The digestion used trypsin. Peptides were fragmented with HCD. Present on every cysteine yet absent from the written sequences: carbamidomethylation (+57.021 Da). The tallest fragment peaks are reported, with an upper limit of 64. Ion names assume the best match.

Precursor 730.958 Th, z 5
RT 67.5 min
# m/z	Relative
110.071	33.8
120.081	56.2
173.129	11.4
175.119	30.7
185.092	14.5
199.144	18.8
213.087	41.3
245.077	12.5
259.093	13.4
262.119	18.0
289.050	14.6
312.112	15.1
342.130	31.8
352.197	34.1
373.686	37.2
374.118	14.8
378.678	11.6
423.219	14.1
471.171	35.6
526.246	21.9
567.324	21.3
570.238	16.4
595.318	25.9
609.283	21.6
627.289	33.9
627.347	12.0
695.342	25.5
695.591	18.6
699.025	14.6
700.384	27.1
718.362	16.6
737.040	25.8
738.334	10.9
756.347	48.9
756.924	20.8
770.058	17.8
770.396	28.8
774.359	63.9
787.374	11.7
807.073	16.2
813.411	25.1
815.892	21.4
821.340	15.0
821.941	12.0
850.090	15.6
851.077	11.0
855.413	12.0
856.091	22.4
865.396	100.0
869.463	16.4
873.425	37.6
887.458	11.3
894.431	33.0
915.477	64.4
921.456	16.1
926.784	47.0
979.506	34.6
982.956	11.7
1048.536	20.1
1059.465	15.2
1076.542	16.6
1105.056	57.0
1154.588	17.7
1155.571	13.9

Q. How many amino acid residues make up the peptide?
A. The peptide has 31 residues.

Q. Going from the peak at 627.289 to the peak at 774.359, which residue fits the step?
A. The gap is 147.070, which matches phenylalanine (F), residue mass 147.068.

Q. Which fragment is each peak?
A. y1+ +R 175.119, y7+ 869.463, y11++ 700.384, y12++ +L 756.924, y15++ +GME 915.477, y16++ +Q 979.506, y17+++ +H 699.025, y18++ +G 1076.542, y19++ +G 1105.056, y19+++ 737.040, y20++ +V 1154.588, y20+++ 770.058, y22+++ +EE 856.091, y23+++ +D 894.431, y24+++ +P 926.784, b4+ 526.246, b5+ +T 627.289, b6+ +F 774.359, b7+ +V 873.425, b5-H2O+ 609.283, b6-H2O+ 756.347, b6-H2O++ 378.678, b7-H2O+ 855.413, int PD-CO 185.092, int PD 213.087, int DE 245.077, int EE 259.093, int PDE 342.130, int DEE 374.118, int PDEE 471.171, int PDEEV 570.238, H immonium 110.071, F immonium 120.081, y20+++ iso1 770.396

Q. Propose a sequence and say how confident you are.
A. [Carbamyl]-TIHMTFVPDEEVGGHQGMELFVQRPEFHALR, 99%

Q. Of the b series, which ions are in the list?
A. b4, b5, b6 and b7.

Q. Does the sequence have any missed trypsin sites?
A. Count: 0.